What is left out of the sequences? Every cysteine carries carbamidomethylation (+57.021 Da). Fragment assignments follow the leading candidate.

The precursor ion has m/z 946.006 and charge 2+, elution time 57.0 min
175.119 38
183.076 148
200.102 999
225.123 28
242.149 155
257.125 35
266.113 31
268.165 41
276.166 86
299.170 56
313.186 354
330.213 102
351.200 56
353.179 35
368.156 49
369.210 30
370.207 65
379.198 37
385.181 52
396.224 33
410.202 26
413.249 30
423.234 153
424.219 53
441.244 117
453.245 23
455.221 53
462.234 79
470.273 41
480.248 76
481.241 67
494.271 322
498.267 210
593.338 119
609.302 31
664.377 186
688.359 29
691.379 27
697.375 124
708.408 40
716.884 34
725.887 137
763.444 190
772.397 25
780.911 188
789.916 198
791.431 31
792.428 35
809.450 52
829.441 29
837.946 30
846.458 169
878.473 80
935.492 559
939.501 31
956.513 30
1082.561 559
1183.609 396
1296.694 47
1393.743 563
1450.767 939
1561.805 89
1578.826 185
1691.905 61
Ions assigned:
  175.12 y1+
  276.17 y2+
  423.23 y3+
  494.27 y4+
  593.34 y5+
  664.38 y6+
  763.44 y7+
  878.47 y8+
  935.49 y9+
  1082.56 y10+
  1183.61 y11+
  1296.69 y12+
  1393.74 y13+
  697.38 y13++
  1450.77 y14+
  725.89 y14++
  1578.83 y15+
  789.92 y15++
  1691.91 y16+
  846.46 y16++
  200.10 b2+
  313.19 b3+
  441.24 b4+
  498.27 b5+
  708.41 b7+
  809.45 b8+
  956.51 b9+
  716.88 y14-H2O++
  1561.81 y15-NH3+
  780.91 y15-H2O++
  837.95 y16-NH3++
  183.08 b2-NH3+
  424.22 b4-NH3+
  481.24 b5-NH3+
  691.38 b7-NH3+
  792.43 b8-NH3+
  413.25 a4+
  470.27 a5+
  242.15 internal QI
  268.17 internal GPL
  299.17 internal IQG
  369.21 internal GPLT
  370.21 internal QIQ
  396.22 internal IQGP
First choice: AQIQGPLTFGDVAVAFTR (prob. 0.99)
Modifications: none
Calculated mass: 1889.9999 Da
Matched intensity: 90%
Bond coverage: 16 of 17

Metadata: Sample details: run type: standard. Precursor fragmentation: HCD. No biological sample was used; the peptides were synthesised.